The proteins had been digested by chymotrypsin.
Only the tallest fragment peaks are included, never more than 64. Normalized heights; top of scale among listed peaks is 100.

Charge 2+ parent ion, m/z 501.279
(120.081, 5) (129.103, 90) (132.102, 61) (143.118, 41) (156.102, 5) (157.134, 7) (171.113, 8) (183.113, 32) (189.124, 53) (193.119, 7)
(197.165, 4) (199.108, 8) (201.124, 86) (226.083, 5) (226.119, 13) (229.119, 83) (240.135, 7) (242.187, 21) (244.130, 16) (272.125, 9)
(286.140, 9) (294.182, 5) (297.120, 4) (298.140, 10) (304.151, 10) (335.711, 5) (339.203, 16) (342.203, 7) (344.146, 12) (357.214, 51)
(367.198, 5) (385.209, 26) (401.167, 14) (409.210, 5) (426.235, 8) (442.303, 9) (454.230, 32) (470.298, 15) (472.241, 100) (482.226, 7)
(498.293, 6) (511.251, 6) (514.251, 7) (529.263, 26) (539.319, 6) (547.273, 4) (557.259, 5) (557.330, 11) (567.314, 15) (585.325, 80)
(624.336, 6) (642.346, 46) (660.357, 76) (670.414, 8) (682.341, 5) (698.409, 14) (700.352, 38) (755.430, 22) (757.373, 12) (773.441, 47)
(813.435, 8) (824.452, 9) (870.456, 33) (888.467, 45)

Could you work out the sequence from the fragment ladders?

The precursor has m/z 501.279 and charge 2+, which gives a neutral mass of 1000.543 Da.

Reading the y ions from the C-terminus, with water plus a proton (19.018) as the start:
y1 132.102: +113.084 = L/I
y2 189.124: +57.022 = G
y3 304.151: +115.027 = D
y? 660.357: +356.206 = a stretch of undetermined residues
y? 773.441: +113.084 = L/I
y? 888.467: +115.026 = D
Gap from the last y ion to MH+: 113.08 = L/I

b ions, from the N-terminus, starting at a proton (1.007):
b2 229.119: +228.112 = a gap that may be D + L/I, or E + V, or M + P (this step gives no order)
b3 342.203: +113.084 = L/I
b4 470.298: +128.095 = K
b5 585.325: +115.027 = D
b6 698.409: +113.084 = L/I
b7 813.435: +115.026 = D
b8 870.456: +57.021 = G
Gap from the last b ion to MH+ - H2O: 113.08 = L/I

Matched peptide: IDIKDLDGL. Calculated mass: 1000.544 Da. Caveat: nothing in these steps tells L from I.

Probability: 0.99
Ions assigned:
m/z 132.102: y(1)
m/z 171.113: y(2)-H2O
m/z 189.124: y(2)
m/z 201.124: a(2)
m/z 229.119: b(2)
m/z 242.187: int. IK
m/z 244.130: int. KD
m/z 286.140: y(3)-H2O
m/z 304.151: y(3)
m/z 342.203: b(3)
m/z 344.146: int. DLD
m/z 357.214: int. DIK
m/z 401.167: int. DLDG
m/z 442.303: a(4)
m/z 470.298: b(4)
m/z 472.241: int. DIKD
m/z 514.251: y(5)-H2O
m/z 557.330: a(5)
m/z 567.314: b(5)-H2O
m/z 585.325: b(5)
m/z 642.346: y(6)-H2O
m/z 660.357: y(6)
m/z 670.414: a(6)
m/z 698.409: b(6)
m/z 755.430: y(7)-H2O
m/z 773.441: y(7)
m/z 813.435: b(7)
m/z 870.456: b(8)
m/z 888.467: y(8)